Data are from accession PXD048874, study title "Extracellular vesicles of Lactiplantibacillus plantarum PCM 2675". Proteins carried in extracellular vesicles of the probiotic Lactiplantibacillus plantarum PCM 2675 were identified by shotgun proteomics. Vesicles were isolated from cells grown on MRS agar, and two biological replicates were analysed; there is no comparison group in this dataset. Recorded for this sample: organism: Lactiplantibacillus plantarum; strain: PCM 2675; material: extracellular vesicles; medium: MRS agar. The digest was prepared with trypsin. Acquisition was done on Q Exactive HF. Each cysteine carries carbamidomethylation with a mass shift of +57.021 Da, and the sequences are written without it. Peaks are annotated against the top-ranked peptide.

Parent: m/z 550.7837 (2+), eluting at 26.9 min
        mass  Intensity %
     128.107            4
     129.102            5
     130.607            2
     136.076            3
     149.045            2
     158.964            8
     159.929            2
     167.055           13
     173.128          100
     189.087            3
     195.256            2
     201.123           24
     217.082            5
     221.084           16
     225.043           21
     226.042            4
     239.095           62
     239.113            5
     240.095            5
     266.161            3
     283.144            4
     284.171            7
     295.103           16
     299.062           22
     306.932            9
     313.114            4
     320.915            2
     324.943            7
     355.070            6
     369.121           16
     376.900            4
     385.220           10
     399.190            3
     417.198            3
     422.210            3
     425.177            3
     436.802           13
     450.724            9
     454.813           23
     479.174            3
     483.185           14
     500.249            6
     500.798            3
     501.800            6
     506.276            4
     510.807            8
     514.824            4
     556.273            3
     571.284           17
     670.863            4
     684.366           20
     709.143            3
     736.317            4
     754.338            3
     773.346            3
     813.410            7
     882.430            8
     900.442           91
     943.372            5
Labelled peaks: y1-H2O (129.102), a2 (173.128), int SE-CO (189.087), b2 (201.123), int SE (217.082), int TH (239.113), y2-H2O (266.161), y2 (284.171), y3 (385.220), b4-H2O (399.190), b4 (417.198), int ADTH (425.177), y8(2+) (450.724), y4 (500.249), y5 (571.284), y6 (684.366), y7 (813.410), y8-H2O (882.430), y8 (900.442)
Top hit: TVSEIADTHK (near certain, 99%)
Modifications: none
Elemental formula: C46H77N13O18
Calculated mass: 1099.5510 Da
Precursor mass error: +1.7 ppm
Matched intensity: 49%
Bond coverage: 7 of 9
Specificity: one end was not made by the enzyme
Order not fixed by the main ion series: T1-V2, H9-K10